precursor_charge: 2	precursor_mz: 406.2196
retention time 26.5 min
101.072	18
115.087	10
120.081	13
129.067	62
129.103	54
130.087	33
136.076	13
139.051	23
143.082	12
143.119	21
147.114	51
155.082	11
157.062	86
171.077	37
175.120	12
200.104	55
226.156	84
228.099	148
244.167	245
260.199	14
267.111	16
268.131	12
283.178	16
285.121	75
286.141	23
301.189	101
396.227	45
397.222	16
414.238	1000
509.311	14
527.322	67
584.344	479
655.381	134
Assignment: QDPGLGPK - 35% or GAP(+15.99)GP(+15.99)VGPK - 25%
Labelled peaks, taking the likeliest candidate: 244.167 is y2, 301.189 is y3, 226.156 is y2-H2O, 129.103 is y1-H2O, 147.114 is y1, 130.087 is y1-NH3, 101.072 is a1, 397.222 is p-H2O(2+), 283.178 is y3-H2O

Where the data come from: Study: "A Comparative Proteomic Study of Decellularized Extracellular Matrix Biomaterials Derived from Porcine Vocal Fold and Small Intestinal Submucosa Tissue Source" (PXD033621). The sample was taken from Sus scrofa. The study compares the proteomes of decellularized extracellular matrix (dECM) biomaterials from two porcine tissue sources. Native vocal fold tissue, vocal fold dECM, and a commercial small intestinal submucosa dECM were each analysed in six runs. The sample: material: vocal fold; treatment: decellularized. Enzyme: trypsin. The data come from Orbitrap Fusion.